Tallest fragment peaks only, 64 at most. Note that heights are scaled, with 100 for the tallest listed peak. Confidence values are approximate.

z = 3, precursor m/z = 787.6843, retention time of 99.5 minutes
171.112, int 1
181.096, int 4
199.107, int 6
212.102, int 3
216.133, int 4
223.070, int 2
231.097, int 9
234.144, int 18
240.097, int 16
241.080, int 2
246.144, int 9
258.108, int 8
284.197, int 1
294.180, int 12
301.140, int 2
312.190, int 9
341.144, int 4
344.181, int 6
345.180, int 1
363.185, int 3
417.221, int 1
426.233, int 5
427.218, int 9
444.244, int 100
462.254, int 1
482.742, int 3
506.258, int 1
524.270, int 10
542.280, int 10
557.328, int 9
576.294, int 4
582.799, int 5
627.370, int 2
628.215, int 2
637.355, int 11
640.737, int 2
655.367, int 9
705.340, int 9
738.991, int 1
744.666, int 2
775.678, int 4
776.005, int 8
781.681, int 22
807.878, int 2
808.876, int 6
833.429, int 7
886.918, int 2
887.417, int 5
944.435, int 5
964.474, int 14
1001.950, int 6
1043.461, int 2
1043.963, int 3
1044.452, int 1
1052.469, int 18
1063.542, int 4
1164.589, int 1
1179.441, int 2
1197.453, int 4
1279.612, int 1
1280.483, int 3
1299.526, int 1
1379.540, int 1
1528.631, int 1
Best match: EQTDDGVSVEDTVMKENVESK with a sodium ion in place of a proton (+21.982 Da) (unlocalised)
ID confidence: probable
Neutral mass: 2360.031 Da
Fragment annotation:
171.112, int 1 ?
181.096, int 4 ?
199.107, int 6 ?
212.102, int 3 ?
216.133, int 4 y(2)-H2O
223.070, int 2 ?
231.097, int 9 ?
234.144, int 18 y(2)
240.097, int 16 b(2)-H2O
241.080, int 2 b(2)-NH3
246.144, int 9 ?
258.108, int 8 b(2)
284.197, int 1 ?
294.180, int 12 ?
301.140, int 2 ?
312.190, int 9 ?
341.144, int 4 b(3)-H2O
344.181, int 6 ?
345.180, int 1 y(3)-H2O
363.185, int 3 y(3)
417.221, int 1 y(7)²⁺
426.233, int 5 ?
427.218, int 9 ?
444.244, int 100 y(4)-H2O
462.254, int 1 y(4)
482.742, int 3 y(8)²⁺
506.258, int 1 ?
524.270, int 10 ?
542.280, int 10 ?
557.328, int 9 ?
576.294, int 4 y(5)
582.799, int 5 y(10)²⁺
627.370, int 2 ?
628.215, int 2 b(6)-H2O
637.355, int 11 ?
640.737, int 2 ?
655.367, int 9 ?
705.340, int 9 y(6)
738.991, int 1 ?
744.666, int 2 y(20)³⁺
775.678, int 4 ?
776.005, int 8 ?
781.681, int 22 precursor-H2O³⁺
807.878, int 2 ?
808.876, int 6 y(14)²⁺
833.429, int 7 y(7)
886.918, int 2 y(16)²⁺
887.417, int 5 ?
944.435, int 5 y(17)²⁺
964.474, int 14 y(8)
1001.950, int 6 y(18)²⁺
1043.461, int 2 y(19)-H2O²⁺
1043.963, int 3 y(19)-NH3²⁺
1044.452, int 1 ?
1052.469, int 18 y(19)²⁺
1063.542, int 4 y(9)
1164.589, int 1 y(10)
1179.441, int 2 b(11)-H2O
1197.453, int 4 b(11)
1279.612, int 1 y(11)
1280.483, int 3 b(12)-H2O
1299.526, int 1 ?
1379.540, int 1 b(13)-H2O
1528.631, int 1 ?

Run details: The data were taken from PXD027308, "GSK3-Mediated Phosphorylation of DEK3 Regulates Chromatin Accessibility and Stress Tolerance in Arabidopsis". The sample derives from Arabidopsis thaliana. The sample: material: seedling nuclei; time: 10 days old; genotype: DEK3 T313A-GFP (phospho-null); treatment: GFP immunoprecipitation; extract: anti-GFP pull-down of cross-linked nuclear extract. Digestion: trypsin. For these measurements the instrument was Q Exactive and fragmentation was done by HCD.